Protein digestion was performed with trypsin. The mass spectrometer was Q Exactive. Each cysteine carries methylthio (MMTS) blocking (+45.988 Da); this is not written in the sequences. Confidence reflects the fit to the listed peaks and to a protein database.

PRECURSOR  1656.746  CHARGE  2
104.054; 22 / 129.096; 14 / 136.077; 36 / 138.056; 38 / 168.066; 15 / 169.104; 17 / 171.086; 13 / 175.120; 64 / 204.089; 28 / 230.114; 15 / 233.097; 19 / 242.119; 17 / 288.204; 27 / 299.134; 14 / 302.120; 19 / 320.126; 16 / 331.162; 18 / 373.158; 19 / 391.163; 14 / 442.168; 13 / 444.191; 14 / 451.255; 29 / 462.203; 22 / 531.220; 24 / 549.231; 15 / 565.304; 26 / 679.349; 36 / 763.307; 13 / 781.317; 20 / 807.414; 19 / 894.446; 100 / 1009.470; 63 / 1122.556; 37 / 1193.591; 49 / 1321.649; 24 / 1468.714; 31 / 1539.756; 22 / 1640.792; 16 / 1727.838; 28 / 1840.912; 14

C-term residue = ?
R = arginine.

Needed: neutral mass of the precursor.
From (m/z − 1.00728) × 2 we get 3311.477 Da.

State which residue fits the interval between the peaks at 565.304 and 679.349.
The peaks are 114.045 apart, matching asparagine (N) with residue mass 114.043.

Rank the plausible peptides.
MTSAASSYMTDYYLSTAFQALDSQNNYLR, firm, 99%

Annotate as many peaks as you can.
175.120 [y1], 288.204 [y2], 565.304 [y4], 679.349 [y5], 807.414 [y6], 894.446 [y7], 1009.470 [y8], 1122.556 [y9], 1193.591 [y10], 1321.649 [y11], 1468.714 [y12], 1539.756 [y13], 1640.792 [y14], 1727.838 [y15], 1840.912 [y16], 233.097 [b2], 320.126 [b3], 391.163 [b4], 462.203 [b5], 549.231 [b6], 302.120 [b3-H2O], 373.158 [b4-H2O], 444.191 [b5-H2O], 531.220 [b6-H2O], 781.317 [b8-H2O], 230.114 [SAA internal], 331.162 [TSAA internal], 104.054 [imm. M], 136.077 [imm. Y]

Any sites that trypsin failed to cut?
Zero.

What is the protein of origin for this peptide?
Patatin-T5 (P15478), residues 290 to 318; the same sequence is also encoded elsewhere (other genes: 3).